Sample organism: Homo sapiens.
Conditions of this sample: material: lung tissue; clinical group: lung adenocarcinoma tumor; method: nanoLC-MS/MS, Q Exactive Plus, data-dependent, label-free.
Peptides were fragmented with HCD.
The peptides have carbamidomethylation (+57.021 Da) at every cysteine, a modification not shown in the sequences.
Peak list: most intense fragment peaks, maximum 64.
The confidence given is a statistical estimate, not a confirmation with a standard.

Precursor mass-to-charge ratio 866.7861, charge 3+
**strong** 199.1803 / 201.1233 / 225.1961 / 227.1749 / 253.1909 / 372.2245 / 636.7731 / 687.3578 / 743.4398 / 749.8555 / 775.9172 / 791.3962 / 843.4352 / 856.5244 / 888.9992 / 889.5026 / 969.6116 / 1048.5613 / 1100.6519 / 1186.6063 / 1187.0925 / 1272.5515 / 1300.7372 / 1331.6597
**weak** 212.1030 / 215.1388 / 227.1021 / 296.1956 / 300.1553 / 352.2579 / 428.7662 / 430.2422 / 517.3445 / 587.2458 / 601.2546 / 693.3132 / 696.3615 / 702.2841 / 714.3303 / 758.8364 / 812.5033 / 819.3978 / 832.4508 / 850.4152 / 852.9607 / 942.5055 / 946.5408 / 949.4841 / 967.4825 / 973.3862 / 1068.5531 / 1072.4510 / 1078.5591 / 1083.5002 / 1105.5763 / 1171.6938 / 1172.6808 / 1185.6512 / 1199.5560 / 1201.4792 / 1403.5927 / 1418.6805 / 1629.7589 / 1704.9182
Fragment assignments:
ion	m/z
y6	743.4398
a2	199.1803
y7	856.5244
y8	969.6116
y20 2+	1186.6063
b2	227.1749
y11	1300.7372
b13 2+	749.8555
y9	1100.6519
y6 2+	372.2245
y20 3+	791.3962
y10	1171.6938
b12 2+	714.3303
b14	1629.7589
y7 2+	428.7662
VEA internal	300.1553
b10	1199.5560
PE internal	227.1021
TL internal	215.1388
y4	517.3445
Plausible peptides:
* ILPDQDKMEEVEAMLLPETLKR | highly likely
Elemental formula: C113H192N28O37S2
Error: -3.1 ppm
Source protein: Alpha-1-antichymotrypsin (SERPINA3, P01011)